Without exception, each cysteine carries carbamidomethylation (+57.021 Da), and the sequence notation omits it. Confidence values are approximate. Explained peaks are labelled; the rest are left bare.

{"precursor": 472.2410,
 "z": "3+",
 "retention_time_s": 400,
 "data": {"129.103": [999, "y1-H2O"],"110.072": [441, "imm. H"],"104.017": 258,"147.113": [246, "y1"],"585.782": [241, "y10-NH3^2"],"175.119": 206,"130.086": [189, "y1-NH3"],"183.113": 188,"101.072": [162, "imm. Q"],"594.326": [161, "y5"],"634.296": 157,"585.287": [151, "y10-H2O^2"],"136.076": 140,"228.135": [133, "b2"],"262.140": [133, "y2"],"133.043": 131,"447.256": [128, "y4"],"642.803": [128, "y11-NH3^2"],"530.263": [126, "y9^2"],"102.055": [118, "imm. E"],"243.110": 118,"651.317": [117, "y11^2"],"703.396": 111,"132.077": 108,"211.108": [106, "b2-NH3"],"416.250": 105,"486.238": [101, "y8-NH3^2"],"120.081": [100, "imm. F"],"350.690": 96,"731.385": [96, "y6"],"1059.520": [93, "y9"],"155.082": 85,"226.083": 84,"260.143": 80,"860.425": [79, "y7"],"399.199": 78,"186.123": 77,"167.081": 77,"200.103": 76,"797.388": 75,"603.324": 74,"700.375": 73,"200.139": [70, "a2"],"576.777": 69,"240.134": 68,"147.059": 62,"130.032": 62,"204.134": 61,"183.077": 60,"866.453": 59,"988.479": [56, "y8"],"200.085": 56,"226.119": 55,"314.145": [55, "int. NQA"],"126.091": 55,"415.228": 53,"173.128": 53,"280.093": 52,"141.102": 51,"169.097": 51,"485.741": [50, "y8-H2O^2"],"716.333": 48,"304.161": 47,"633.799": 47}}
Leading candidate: LNQAQEHFGKDK
Confidence in the match: very strong
Modified residues: none; Molecular formula: C61H95N19O20; Bond coverage: 10 of 11; Protein match: Serotransferrin (TF, P02787)

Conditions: Species: Homo sapiens. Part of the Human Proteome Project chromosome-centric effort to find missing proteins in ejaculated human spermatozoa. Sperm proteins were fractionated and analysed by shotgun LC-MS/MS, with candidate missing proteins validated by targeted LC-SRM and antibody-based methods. Sample conditions: material: ejaculated spermatozoa. Tandem mass spectra were obtained by HCD.